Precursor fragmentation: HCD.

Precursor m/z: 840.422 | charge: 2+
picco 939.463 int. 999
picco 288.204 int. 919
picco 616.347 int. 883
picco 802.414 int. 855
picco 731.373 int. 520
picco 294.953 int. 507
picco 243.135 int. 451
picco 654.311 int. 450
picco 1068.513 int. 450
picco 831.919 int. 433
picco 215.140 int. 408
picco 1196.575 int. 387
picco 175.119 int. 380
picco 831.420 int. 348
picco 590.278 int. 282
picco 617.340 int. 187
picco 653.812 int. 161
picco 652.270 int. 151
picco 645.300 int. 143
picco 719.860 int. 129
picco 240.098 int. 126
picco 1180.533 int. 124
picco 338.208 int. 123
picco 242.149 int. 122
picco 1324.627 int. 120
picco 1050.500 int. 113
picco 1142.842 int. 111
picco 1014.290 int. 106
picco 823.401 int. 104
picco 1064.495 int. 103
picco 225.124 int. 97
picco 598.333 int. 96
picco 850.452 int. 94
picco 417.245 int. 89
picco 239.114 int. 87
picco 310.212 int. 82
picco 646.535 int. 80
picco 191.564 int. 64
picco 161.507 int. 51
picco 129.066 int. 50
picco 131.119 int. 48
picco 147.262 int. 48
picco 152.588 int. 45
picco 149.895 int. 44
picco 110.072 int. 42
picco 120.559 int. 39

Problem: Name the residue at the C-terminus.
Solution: R, arginine.

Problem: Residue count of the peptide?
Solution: Number of residues: 14.

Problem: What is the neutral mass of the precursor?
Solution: Mass (neutral) 1678.829 Da, computed as (m/z − 1.00728) × 2.

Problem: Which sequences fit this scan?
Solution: ELIQQEHADQAEIR
Est. probability: 99%

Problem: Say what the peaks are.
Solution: 110.072 immonium H, 175.119 y1, 215.140 a2, 225.124 b2-H2O, 242.149 internal IQ, 243.135 b2, 288.204 y2, 338.208 b3-H2O, 417.245 y3, 590.278 y10-NH3++, 598.333 y5-H2O, 616.347 y5, 653.812 y11-H2O++, 654.311 y11-NH3++, 731.373 y6, 802.414 y7, 831.420 precursor-H2O++, 831.919 precursor-NH3++, 939.463 y8, 1050.500 y9-H2O, 1064.495 b9, 1068.513 y9, 1196.575 y10, 1324.627 y11

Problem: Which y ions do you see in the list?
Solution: y1, y2, y3, y5, y6, y7, y8, y9, y10 and y11.

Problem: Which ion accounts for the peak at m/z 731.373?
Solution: The identity of the m/z 731.373 peak is y6: the last 6 residues (DQAEIR), charge 1+.

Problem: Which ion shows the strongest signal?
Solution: The peak at m/z 939.463 is assigned to y8, which represents the last 8 residues (HADQAEIR), charge 1+.

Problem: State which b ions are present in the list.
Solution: b2 and b9.